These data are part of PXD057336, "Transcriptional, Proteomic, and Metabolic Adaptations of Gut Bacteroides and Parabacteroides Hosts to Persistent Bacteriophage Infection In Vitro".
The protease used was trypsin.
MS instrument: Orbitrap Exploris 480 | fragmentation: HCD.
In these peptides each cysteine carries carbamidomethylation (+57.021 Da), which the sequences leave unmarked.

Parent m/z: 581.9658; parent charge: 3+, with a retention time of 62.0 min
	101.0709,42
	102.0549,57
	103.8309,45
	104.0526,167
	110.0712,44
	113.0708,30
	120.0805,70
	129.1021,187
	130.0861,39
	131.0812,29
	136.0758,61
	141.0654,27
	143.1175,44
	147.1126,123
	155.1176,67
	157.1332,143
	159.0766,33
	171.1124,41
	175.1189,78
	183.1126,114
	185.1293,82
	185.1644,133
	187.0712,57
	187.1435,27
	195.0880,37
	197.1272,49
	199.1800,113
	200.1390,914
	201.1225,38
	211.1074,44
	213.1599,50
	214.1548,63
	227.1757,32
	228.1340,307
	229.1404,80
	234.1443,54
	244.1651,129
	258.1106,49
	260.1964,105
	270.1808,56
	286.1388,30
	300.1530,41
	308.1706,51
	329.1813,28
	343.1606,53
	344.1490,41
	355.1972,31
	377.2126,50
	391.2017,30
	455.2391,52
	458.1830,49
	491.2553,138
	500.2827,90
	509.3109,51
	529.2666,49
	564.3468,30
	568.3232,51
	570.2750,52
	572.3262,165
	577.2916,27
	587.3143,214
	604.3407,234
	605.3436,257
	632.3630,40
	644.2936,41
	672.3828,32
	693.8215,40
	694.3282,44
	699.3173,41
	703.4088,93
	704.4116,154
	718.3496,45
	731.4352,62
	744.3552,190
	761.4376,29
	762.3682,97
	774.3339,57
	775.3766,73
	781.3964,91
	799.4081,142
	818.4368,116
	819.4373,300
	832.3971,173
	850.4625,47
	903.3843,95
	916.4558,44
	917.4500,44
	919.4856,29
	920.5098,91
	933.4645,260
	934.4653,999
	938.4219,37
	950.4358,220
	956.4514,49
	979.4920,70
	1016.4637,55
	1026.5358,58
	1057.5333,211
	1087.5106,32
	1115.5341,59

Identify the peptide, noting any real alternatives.
  GHLFISSGLGGMSGAQPK: 99%

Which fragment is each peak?
y1 147.1126, y2 244.1651, y5 500.2827, y6 587.3143, y7 718.3496, y8 775.3766, y9 832.3971, b2 195.0880, b3 308.1706, b4 455.2391, b5 568.3232, b8 799.4081, b11 1026.5358, y1-H2O 129.1021, y1-NH3 130.0861, y3-NH3 355.1972, b8-H2O 781.3964, b8-H2O²⁺ 391.2017, imm Q 101.0709, imm M 104.0526, imm H 110.0712, imm F 120.0805

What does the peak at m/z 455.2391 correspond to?
The identity of the m/z 455.2391 peak is b4: the first 4 residues (GHLF), charge 1+.

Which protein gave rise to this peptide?
Urocanate hydratase (hutU, A0A414L0K9, Bacteroides intestinalis), residues 237 to 254.

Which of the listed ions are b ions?
b2, b3, b4, b5, b8 and b11.

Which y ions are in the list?
y1, y2, y5, y6, y7, y8 and y9.